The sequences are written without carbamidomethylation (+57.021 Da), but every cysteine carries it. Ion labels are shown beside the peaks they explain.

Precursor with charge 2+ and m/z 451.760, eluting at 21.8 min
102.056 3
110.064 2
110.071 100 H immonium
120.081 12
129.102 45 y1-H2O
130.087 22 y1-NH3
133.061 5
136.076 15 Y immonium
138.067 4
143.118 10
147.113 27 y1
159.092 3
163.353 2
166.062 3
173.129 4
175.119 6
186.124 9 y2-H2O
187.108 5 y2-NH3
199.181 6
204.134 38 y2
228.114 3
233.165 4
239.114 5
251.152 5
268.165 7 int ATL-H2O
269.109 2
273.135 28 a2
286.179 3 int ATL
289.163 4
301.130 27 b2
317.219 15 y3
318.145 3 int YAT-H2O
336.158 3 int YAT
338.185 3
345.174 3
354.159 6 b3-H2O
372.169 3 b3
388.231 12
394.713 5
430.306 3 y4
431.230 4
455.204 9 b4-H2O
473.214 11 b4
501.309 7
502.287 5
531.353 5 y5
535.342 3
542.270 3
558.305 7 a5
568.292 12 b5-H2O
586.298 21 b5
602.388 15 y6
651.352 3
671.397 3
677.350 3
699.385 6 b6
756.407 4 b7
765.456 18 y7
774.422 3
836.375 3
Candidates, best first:
1. HYATLLGK [firm]
PTMs: none; Formula: C42H67N11O11; Calculated mass: 901.5022 Da; Matched intensity: 77%; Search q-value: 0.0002; Measured neutral mass: 901.505 Da; Order not shown by the fragments: none

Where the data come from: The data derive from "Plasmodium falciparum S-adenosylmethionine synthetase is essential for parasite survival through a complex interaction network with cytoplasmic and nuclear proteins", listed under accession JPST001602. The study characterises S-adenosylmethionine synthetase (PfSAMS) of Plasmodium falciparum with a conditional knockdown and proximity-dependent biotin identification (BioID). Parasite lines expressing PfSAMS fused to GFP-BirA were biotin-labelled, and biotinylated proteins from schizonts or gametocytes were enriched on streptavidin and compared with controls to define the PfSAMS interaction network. Experimental condition: organism: Plasmodium falciparum; strain: NF54; extract: streptavidin pull-down of biotinylated proteins; method: nanoLC-MS/MS Orbitrap Exploris 480 DDA positive mode. Enzyme: trypsin. The fragmentation method was HCD.